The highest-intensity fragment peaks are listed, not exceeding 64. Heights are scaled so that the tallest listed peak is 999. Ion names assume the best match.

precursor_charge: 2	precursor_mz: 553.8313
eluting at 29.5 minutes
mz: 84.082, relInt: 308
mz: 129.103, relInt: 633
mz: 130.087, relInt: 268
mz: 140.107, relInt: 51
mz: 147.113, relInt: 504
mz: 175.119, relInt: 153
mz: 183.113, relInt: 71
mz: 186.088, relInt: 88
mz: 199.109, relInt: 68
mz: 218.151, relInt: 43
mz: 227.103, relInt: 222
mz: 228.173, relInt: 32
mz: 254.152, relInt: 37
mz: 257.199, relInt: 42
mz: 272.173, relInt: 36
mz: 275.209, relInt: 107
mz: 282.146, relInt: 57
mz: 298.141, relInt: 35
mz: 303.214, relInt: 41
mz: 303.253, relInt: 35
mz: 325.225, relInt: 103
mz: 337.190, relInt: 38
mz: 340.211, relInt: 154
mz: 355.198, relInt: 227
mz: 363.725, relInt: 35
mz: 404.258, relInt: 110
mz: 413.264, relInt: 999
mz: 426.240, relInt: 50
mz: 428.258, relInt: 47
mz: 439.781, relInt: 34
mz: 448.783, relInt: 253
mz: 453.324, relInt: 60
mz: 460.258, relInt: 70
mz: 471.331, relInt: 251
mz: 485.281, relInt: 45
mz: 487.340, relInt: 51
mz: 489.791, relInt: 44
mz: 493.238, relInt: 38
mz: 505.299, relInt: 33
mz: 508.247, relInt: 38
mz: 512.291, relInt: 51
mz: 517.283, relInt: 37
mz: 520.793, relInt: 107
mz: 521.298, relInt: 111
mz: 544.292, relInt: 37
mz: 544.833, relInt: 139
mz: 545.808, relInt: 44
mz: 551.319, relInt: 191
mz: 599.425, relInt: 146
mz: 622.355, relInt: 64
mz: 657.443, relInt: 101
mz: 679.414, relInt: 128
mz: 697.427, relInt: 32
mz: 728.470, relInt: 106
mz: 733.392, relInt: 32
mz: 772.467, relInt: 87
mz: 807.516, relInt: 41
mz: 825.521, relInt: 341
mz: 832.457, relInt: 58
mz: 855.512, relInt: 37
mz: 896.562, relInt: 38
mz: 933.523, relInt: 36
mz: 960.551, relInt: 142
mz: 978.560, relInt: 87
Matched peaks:
147.11 → y1
275.21 → y2
471.33 → y4
599.43 → y5
728.47 → y6
825.52 → y7
413.26 → y7++
896.56 → y8
448.78 → y8++
282.15 → b3
508.25 → b5
733.39 → b7
832.46 → b8
960.55 → b9
129.10 → y1-H2O
130.09 → y1-NH3
257.20 → y2-H2O
807.52 → y7-H2O
404.26 → y7-H2O++
439.78 → y8-H2O++
183.11 → a2
254.15 → a3
544.83 → prec-H2O++
199.11 → internal PE-CO
227.10 → internal PE
228.17 → internal VK
298.14 → internal APE
325.23 → internal KPV
337.19 → internal PEK-H2O
355.20 → internal PEK
551.32 → internal PEKPV
679.41 → internal PEKPVK
84.08 → immonium K-NH3
Likeliest peptide: [-17.0265]-QVAPEKPVKK (99%)
Modifications: cyclisation to pyroglutamate on the N-terminus | Calculated monoisotopic mass: 1105.6495 Da | Error: -1.4 ppm | Explained intensity: 75% | Protein: Activated RNA polymerase II transcriptional coactivator p15 (SUB1, P53999) | Residues: 30-39 | Species: Homo sapiens | Neutral mass: 1105.648 Da | Residues the ladder does not order: Q1-V2

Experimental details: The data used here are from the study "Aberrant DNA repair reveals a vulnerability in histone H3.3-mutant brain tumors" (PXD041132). Derived from Homo sapiens. Experimental condition: strain: U2OS; material: cells (histone gel bands from total extract). Digested with trypsin. The spectra come from Q Exactive HF, and fragmentation was by HCD.